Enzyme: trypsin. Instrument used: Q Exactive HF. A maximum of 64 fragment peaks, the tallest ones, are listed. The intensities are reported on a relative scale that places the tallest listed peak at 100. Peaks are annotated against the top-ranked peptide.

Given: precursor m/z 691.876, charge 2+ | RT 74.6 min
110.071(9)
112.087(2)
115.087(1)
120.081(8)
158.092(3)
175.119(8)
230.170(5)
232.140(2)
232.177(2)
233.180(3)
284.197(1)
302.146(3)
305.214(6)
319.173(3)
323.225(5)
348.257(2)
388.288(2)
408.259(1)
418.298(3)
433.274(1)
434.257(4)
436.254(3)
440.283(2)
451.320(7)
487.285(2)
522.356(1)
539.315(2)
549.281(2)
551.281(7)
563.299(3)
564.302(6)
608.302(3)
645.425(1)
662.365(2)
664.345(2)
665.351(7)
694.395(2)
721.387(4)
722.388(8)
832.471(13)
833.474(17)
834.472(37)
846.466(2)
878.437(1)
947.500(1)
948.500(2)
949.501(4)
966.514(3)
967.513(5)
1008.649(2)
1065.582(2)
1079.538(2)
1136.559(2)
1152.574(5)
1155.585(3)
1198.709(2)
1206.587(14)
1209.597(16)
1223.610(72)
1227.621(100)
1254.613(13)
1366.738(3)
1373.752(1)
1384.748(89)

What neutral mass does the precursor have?
Evaluating 2 × (m/z − 1.00728) gives 1381.737 Da.

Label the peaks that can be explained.
R-NH3 immonium 112.087 | y1-NH3 158.092 | y1 175.119 | y2 232.140 | y3-NH3 302.146 | cleaved tag 305.214 | y3 319.173 | a1 408.259 | b1 436.254 | y5 549.281 | b2 551.281 | b3 608.302 | y6 662.365 | b4 721.387 | y8 832.471 | b5 834.472 | y9 947.500

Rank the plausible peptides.
1. [TMTpro]-MDGLLMVSGR (very strong)

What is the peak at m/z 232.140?
Peak at m/z 232.140, assigned y2: the last 2 residues (GR), charge 1+.

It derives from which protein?
Disco-interacting protein 2 homolog B (Dip2b, A0ABK0M0J6), residues 809 to 818.

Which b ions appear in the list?
b1, b2, b3, b4 and b5.